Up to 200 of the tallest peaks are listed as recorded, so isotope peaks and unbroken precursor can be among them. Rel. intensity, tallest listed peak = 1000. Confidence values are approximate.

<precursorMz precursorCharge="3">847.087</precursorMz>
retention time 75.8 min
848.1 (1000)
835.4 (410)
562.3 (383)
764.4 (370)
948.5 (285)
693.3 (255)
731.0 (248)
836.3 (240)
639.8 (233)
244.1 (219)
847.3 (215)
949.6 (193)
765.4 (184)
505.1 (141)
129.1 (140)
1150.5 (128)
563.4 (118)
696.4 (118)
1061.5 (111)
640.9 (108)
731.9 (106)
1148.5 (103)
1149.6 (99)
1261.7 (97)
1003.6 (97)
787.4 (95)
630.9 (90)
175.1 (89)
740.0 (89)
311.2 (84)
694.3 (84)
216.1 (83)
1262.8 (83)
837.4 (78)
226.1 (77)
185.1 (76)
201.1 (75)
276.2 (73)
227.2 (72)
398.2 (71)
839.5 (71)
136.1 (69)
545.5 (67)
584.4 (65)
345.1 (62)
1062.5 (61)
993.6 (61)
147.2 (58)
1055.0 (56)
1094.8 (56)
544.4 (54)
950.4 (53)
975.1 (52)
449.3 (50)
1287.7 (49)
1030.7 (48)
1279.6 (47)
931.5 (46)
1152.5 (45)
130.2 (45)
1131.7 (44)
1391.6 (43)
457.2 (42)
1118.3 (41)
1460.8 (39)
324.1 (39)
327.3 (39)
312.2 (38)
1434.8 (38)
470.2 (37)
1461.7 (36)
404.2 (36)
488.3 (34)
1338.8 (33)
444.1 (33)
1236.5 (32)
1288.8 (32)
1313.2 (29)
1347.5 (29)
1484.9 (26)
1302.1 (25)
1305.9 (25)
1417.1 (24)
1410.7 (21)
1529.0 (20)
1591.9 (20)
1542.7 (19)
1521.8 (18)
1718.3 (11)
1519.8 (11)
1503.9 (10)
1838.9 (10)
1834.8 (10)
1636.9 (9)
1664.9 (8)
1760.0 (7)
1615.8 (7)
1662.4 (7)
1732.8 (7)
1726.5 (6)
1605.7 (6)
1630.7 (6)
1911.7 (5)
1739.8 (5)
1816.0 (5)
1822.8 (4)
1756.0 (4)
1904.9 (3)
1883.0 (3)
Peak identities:
- y1, 175.1
- a2, 216.1
- b2-H2O, 226.1
- b2, 244.1
- b3, 345.1
- b4-H2O, 398.2
- y3, 404.2
- y4, 505.1
- y5, 562.3
- y5 isotope, 563.4
- b11-H2O^2, 630.9
- b11^2, 639.8
- y6, 693.3
- y6 isotope, 694.3
- b12^2, 696.4
- b13-H2O^2, 731.0
- b13^2, 740.0
- y7, 764.4
- y7 isotope, 765.4
- b14-H2O^2, 787.4
- y8, 835.4
- y8 isotope, 836.3
- y9-NH3, 931.5
- y9, 948.5
- y9 isotope, 949.6
- b9, 1003.6
- y10, 1061.5
- y11 or y21^2, 1148.5
- b10, 1150.5
- y12, 1261.7
- y12 isotope, 1262.8
- b12, 1391.6
- y14-NH3, 1519.8
- b14, 1591.9
- y15, 1664.9
What it could be:
1) NETASKEDQFQLSLLAAMGTTQR: 99%
Formula: C106H175N31O39S; Calculated monoisotopic mass: 2538.2384 Da; Intensity explained: 55%; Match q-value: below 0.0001; Observed mass: 2538.239 Da; Stretches of unproven order: N1-E2, A4-D8, T21-Q22

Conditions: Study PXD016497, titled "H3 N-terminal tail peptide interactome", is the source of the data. Derived from Xenopus laevis. For digestion, trypsin was used. Acquisition details: instrument Orbitrap Fusion, fragmentation HCD. Low-resolution MS/MS; allow 0.5 m/z on fragment masses.